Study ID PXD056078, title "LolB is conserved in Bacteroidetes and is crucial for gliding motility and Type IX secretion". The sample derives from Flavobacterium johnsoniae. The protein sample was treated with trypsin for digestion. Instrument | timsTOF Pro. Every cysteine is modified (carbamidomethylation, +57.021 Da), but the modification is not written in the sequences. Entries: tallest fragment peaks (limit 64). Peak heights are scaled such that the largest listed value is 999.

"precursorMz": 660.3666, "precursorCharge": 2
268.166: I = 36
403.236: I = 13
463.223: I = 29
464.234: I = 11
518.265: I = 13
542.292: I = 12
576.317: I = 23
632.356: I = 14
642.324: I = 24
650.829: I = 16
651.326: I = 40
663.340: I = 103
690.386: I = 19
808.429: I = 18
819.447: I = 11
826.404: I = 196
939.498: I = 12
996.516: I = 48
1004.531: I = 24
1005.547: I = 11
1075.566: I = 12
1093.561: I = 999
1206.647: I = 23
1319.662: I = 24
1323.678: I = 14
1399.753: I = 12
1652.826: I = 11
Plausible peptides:
* IIPGIYSLSNSR, 0.99
Share of listed intensity explained: 84%
Bonds covered: 8 of 11
Taxon: Flavobacterium johnsoniae
Residues whose order the peaks leave open: S9-R12
Fragment matches:
463.223  y(4)
576.317  y(5)
663.340  y(6)
826.404  y(7)
939.498  y(8)
996.516  y(9)
1093.561  y(10)
1206.647  y(11)
1075.566  y(10)-18
268.166  internal-IPG